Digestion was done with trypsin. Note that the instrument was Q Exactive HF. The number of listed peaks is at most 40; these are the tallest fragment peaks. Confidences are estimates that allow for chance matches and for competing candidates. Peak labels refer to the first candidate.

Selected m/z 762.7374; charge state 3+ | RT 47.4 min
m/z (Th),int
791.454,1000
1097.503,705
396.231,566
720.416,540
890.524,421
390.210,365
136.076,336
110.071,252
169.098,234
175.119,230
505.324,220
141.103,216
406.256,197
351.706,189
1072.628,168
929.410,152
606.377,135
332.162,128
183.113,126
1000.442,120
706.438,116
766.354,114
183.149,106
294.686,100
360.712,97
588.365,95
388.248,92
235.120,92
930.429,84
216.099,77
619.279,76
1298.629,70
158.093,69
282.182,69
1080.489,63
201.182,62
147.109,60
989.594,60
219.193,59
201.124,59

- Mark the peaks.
  175.119 = y1 +R, 390.210 = y3 +SQ, 619.279 = y5 +ND, 766.354 = y6 +F, 929.410 = y7 +Y, 1000.442 = y8 +A, 1097.503 = y9 +P, 406.256 = b1 +[+304.2054]-T, 505.324 = b2 +V, 606.377 = b3 +T, 720.416 = b4 +N, 791.454 = b5 +A, 890.524 = b6 +V, 989.594 = b7 +V, 158.093 = y1-NH3, 588.365 = b3-H2O, 1072.628 = b8-H2O, 141.103 = int(PA-CO), 169.098 = int(PA), 183.113 = int(VT-H2O), 201.124 = int(VT), 216.099 = int(TN), 332.162 = int(PAY), 136.076 = imm(Y)

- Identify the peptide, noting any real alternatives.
  [+304.2054]-TVTNAVVTVPAYFNDSQR
Confidence: high

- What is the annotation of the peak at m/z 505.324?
  The ion b2 gives the peak at m/z 505.324; it corresponds to the first 2 residues (TV), charge 1+.

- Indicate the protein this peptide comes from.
  Heat shock protein family A (Hsp70) member 8 (A0A8C2P701), residues 138 to 155; number of other genes with the same peptide: 9.

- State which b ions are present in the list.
  b1, b2, b3, b4, b5, b6 and b7.

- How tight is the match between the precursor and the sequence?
  Calculation gives m/z 762.7392, hence an error of -2.4 ppm.